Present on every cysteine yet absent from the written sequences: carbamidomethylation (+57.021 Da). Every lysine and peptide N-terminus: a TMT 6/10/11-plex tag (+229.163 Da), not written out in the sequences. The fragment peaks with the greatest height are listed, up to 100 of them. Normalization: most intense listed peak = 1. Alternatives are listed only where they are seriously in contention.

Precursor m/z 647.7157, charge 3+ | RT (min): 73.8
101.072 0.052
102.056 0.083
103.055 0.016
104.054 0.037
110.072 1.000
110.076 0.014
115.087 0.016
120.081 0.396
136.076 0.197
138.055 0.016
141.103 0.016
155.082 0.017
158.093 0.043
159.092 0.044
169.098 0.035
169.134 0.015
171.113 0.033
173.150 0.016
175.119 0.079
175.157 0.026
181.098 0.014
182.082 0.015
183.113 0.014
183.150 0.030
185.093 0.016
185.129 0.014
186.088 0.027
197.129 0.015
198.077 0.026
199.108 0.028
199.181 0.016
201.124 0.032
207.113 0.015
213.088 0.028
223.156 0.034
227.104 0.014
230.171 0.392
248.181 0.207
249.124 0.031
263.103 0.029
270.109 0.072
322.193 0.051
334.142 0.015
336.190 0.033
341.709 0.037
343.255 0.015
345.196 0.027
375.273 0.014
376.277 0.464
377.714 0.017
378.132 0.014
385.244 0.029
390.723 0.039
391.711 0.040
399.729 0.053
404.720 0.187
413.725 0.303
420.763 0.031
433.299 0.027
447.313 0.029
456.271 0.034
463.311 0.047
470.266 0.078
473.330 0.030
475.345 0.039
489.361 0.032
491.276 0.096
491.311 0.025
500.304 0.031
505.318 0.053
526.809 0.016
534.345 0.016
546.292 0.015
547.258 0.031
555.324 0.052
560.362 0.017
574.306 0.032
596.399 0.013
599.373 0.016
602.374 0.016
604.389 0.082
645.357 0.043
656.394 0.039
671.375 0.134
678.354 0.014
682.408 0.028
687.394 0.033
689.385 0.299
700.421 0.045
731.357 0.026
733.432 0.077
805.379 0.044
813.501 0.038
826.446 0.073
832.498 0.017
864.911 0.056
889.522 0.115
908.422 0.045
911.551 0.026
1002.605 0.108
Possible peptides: {"FNPTHILGVELDK": "very strong, 99%"}
Mass error: +6.0 ppm
Intensity explained: 59%
Backbone bonds with an ion: 8 of 12
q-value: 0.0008
Protein match: RNA methyltransferase (LOC100710444, A0A669E586)
Position in protein: 243-255
Organism: Oreochromis niloticus
Measured neutral mass: 1940.125 Da
Ion assignments: 110.072 [H immonium], 376.277 [y1], 120.081 [F immonium], 230.171 [tag ion], 413.725 [b5^2], 689.385 [b4], 404.720 [b5-H2O^2], 671.375 [b4-H2O], 889.522 [y6], 1002.605 [y7], 102.056 [E immonium], 604.389 [y3], 470.266 [b6^2], 733.432 [y4], 826.446 [b5], 555.324 [b8^2], 171.113 [internal-LG], 199.108 [internal-PT], 832.498 [y5], 526.809 [b7^2], 181.098 [internal-PT-H2O]

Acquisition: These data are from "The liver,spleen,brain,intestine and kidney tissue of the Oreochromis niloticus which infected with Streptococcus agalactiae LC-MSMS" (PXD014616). The sample derives from Oreochromis niloticus niloticus. Conditions of this sample: fraction: 5. Peptides were produced with trypsin as the protease. The measurements used Q Exactive as the mass spectrometer and HCD for fragmentation.